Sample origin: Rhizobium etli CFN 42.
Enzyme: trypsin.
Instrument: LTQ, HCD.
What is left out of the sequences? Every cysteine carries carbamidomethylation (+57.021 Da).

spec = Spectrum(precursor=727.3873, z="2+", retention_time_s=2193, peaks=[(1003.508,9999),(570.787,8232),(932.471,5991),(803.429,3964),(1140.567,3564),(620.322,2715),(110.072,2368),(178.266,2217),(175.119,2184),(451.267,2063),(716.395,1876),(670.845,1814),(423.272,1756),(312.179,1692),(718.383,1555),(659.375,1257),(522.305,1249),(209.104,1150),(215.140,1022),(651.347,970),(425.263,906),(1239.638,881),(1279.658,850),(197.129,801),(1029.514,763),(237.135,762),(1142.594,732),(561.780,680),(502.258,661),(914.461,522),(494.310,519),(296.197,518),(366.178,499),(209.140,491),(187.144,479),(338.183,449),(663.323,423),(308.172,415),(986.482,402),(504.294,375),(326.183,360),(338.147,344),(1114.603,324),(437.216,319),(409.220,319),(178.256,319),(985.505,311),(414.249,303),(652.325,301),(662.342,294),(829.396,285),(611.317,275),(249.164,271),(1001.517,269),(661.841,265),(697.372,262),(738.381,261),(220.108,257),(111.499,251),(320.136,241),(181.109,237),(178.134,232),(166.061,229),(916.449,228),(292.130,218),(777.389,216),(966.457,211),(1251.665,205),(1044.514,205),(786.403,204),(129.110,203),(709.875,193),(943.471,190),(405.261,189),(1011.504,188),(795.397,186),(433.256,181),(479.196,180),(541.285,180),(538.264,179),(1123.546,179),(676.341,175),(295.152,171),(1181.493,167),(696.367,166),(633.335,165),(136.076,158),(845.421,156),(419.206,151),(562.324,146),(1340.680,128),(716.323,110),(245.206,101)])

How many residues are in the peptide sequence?
It contains 13 residues.

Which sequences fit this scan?
ITVHAESGPHLHR
Chance of being right: 0.99

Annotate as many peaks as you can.
Imm-H = 110.072, y1 = 175.119, internal-HA-CO = 181.109, a2 = 187.144, b2-H2O = 197.129, internal-HA = 209.104, internal-VH-CO = 209.140, b2 = 215.140, internal-VH = 237.135, y2-NH3 = 295.152, b3-H2O = 296.197, internal-VHA = 308.172, y2 = 312.179, internal-HAE-H2O = 320.136, internal-HAE = 338.147, internal-TVH = 338.183, internal-TVHA = 409.220, a4 = 423.272, y3 = 425.263, b4-H2O = 433.256, internal-VHAE = 437.216, b4 = 451.267, a5 = 494.310, y9(2+) = 502.258, b5-H2O = 504.294, b5 = 522.305, y10-H2O(2+) = 561.780, y4 = 562.324, y10(2+) = 570.787, y11-H2O(2+) = 611.317, y11(2+) = 620.322, b6-H2O = 633.335, b6 = 651.347, y5 = 659.375, y12-H2O(2+) = 661.841, y12-H2O(2+)+i = 662.342, y12(2+) = 670.845, y6 = 716.395, parent-H2O(2+) = 718.383, b7 = 738.381, b8-H2O = 777.389, y7-NH3 = 786.403, b8 = 795.397, y7 = 803.429, y8-H2O = 914.461, y8 = 932.471, y9-H2O = 985.505, y9-NH3 = 986.482, a10 = 1001.517, y9 = 1003.508, b10-H2O = 1011.504, b10 = 1029.514, a11 = 1114.603, y10-NH3 = 1123.546, y10 = 1140.567, b11 = 1142.594, y11 = 1239.638, a12 = 1251.665, b12 = 1279.658, y12 = 1340.680

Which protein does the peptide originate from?
Ribulose-phosphate 3-epimerase (rpe, Q2K7Y6), residues 89 to 101.

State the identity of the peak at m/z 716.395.
That peak, m/z 716.395, is y6: the last 6 residues (GPHLHR), charge 1+.

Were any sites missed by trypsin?
Zero.